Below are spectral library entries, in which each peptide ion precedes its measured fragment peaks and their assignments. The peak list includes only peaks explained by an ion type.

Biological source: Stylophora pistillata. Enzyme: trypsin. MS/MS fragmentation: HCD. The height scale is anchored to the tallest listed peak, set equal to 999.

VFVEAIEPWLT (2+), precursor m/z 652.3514
120.065;365 = y1
120.081;843 = imm(F)
159.091;999 = imm(W)
201.087;88 = int. EA
201.122;106 = int. VE-CO
215.139;134 = y2-H2O
219.149;821 = a2
229.118;265 = int. VE
233.148;409 = y2
247.144;938 = b2
256.144;393 = int. PW-CO
284.139;983 = int. PW
300.156;136 = int. VEA
346.213;234 = b3
376.186;114 = int. FVE
395.169;552 = int. EPW-H2O
397.220;340 = int. PWL
401.217;112 = y3-H2O
413.182;109 = int. EPW
413.238;135 = int. VEAI
447.225;553 = int. FVEA
475.251;132 = b4
498.268;387 = y4-H2O
516.280;260 = y4
518.294;109 = a5
526.265;95 = int. IEPW
546.291;522 = b5
659.381;436 = b6
788.421;541 = b7
1071.541;111 = b9
Posterior probability: 99%